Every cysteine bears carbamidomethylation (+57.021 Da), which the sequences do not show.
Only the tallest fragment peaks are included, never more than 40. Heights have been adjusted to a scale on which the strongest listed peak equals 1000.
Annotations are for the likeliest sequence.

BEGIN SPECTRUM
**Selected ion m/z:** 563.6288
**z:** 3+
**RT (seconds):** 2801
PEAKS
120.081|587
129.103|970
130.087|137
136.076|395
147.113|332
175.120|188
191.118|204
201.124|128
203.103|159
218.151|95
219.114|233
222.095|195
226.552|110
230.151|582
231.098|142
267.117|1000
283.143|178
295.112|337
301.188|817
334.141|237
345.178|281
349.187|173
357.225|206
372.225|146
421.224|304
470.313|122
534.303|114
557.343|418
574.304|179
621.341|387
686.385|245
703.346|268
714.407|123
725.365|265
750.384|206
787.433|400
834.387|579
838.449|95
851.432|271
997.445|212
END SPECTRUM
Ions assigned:
175.120  y1 +R
421.224  y3 +VM[Oxidation]
534.303  y4 +I
621.341  y5 +S
750.384  y6 +E
851.432  y7 +T
725.365  b6
838.449  b7 +I
357.225  y3-CH4SO
470.313  y4-CH4SO
557.343  y5-CH4SO
686.385  y6-CH4SO
787.433  y7-CH4SO
283.143  a2
120.081  immonium F
136.076  immonium Y
Peptide: FYKNTAITESIVM[Oxidation]R
Est. probability: 99%
Modifications: oxidation on M13
Molecular formula: C75H121N19O23S
Theoretical neutral mass: 1687.8603 Da
Matched intensity: 36%
Cleavages seen: 7 of 13
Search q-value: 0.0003

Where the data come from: Source organism: Fervidobacterium pennivorans DSM 9078. Conditions of this sample: strain: DSM 9078; genome: CP003260. Proteolysis was carried out with trypsin. Acquisition was done on Orbitrap Exploris 480.